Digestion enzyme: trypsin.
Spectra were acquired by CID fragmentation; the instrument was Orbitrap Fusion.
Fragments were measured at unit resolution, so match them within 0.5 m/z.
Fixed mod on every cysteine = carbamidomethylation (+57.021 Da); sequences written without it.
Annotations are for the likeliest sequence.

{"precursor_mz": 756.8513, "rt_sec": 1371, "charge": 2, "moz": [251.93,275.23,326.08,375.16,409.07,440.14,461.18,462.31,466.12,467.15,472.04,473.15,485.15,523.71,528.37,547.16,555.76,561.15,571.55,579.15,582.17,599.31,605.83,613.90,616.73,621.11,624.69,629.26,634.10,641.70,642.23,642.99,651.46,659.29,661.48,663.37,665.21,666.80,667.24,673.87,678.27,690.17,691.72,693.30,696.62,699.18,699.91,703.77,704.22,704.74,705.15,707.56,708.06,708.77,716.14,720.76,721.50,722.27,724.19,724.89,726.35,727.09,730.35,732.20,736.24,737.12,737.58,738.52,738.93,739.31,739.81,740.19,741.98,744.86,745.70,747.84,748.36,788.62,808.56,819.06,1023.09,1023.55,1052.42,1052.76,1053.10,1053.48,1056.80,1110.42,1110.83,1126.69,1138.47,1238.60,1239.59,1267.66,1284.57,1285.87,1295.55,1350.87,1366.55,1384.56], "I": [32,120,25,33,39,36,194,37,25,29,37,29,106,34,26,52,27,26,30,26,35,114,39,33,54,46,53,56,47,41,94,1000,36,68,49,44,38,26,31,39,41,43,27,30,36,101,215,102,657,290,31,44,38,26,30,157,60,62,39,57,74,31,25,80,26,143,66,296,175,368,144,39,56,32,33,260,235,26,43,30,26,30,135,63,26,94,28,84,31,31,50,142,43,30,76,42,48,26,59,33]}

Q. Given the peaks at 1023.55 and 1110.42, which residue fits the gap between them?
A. The spacing of 86.87 matches serine (S), whose residue mass is 87.03.

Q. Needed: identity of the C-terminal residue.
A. That is lysine (K).

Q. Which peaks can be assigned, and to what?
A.
275.23,y3
461.18,y5
663.37,y7
1023.55,y10
1110.42,y11
599.31,y12^2
1284.57,y13
642.99,y13^2
547.16,b6
1052.42,b10
1238.60,b12
1295.55,b13
1366.55,b14
375.16,a4
747.84,prec-18^2
1239.59,b12 13C

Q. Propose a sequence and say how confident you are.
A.
1) VESSSGFRSDGEGAK [firm]